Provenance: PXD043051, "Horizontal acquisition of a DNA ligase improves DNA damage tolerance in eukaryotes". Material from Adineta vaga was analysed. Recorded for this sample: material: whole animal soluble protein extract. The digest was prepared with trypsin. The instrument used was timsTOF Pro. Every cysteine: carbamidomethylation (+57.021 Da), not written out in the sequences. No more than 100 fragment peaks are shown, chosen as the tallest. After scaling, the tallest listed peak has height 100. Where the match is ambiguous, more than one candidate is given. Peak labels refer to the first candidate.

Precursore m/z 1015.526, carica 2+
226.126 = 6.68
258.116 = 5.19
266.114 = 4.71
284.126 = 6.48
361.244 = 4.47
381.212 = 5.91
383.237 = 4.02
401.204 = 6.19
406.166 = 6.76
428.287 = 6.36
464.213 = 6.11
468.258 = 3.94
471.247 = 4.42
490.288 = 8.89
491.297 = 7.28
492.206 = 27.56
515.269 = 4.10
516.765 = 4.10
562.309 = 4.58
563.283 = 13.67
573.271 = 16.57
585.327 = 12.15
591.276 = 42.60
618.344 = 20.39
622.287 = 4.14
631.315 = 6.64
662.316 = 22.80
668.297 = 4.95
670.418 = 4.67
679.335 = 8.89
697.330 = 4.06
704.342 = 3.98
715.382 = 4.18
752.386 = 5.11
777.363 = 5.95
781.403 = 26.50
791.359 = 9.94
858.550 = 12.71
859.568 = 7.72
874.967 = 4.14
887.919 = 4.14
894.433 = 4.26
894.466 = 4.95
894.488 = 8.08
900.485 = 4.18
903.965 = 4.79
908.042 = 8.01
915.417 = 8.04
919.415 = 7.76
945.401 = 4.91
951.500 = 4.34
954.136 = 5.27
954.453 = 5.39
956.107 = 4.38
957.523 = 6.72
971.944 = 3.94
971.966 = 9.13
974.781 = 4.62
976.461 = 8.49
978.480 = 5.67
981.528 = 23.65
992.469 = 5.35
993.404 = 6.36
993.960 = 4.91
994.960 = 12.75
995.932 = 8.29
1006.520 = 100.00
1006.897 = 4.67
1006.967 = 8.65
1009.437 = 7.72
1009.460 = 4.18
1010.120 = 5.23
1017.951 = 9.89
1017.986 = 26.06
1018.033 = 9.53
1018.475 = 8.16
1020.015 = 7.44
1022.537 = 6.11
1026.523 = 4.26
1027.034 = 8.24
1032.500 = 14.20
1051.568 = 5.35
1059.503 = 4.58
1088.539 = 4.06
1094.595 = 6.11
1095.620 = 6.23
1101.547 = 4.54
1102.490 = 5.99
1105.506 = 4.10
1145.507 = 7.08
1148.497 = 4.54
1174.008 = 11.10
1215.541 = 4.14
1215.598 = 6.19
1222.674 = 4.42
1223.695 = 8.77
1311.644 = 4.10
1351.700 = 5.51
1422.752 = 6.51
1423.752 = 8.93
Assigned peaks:
- 361.24: y3 +TLK
- 490.29: y4 +E
- 618.34: y5 +Q
- 781.40: y6 +Y
- 894.49: y7 +I
- 981.53: y8 +S
- 1094.60: y9 +L
- 1222.67: y10 +Q
- 1351.70: y11 +E
- 1422.75: y12 +A
- 951.50: y17++
- 679.34: b7
- 894.47: y16-NH3++
- 266.11: b3-NH3
- 492.21: b5-NH3
- 591.28: b6-NH3
- 662.32: b7-NH3
- 791.36: b8-NH3
- 919.42: b9-NH3
- 1032.50: b10-NH3
- 1006.52: parent-H2O++
- 1423.75: y12 isotope
Proposed sequence: QPGPEVAEQLSIYQETLK (confident)
Intensity explained: 42%
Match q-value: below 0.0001
Observed mass: 2029.037 Da